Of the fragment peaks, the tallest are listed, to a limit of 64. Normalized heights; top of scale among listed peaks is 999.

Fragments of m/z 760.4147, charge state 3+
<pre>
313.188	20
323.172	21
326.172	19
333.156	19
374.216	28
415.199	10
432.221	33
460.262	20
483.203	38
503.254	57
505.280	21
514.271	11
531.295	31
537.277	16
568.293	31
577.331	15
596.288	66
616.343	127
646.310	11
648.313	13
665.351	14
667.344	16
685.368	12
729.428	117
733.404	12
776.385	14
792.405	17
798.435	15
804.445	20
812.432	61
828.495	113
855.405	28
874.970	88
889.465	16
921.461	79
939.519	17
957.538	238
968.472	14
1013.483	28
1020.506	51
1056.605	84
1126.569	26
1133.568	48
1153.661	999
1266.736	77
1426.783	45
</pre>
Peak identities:
374.216 → y3
503.254 → y4
616.343 → y5
729.428 → y6
828.495 → y7
957.538 → y8
1056.605 → y9
1153.661 → y10
577.331 → y10++
1266.736 → y11
1426.783 → y12
874.970 → y16++
313.188 → b3
460.262 → b4
531.295 → b5
685.368 → b7
1013.483 → b10
1126.569 → b11
939.519 → y8-H2O
514.271 → b5-NH3
323.172 → internal-APGP
326.172 → internal-PVE
333.156 → internal-NFA
483.203 → internal-PGPAC[Carbamidomethyl]
596.288 → internal-PGPAC[Carbamidomethyl]L
Candidate peptides: {"VVNFAPGPAC[Carbamidomethyl]LPVEVLLEAQR": "99%"}
Elemental formula: C103H167N27O29S | Calculated mass: 2278.2144 Da | Species: Toxoplasma gondii | Neutral mass: 2278.222 Da | Stretches of unproven order: V1-N3, P6-G7, P8-A9, A19-R21

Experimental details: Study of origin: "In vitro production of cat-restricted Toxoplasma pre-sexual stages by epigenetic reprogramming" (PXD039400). Species listed for the study: Homo sapiens and Toxoplasma gondii RH. Sample details: strain: RH AP2XII-1 mAID / AP2XI-2 mAID; material: infected human foreskin fibroblast cells; genotype: AP2XII-1 and AP2XI-2 conditional double knockdown (auxin-inducible degron); treatment: indole-3-acetic acid (AP2 depletion); time: 48 h; medium: DMEM with 10% fetal bovine serum. Enzymatic digestion was performed using trypsin. Mass spectrometer used: Q Exactive HF.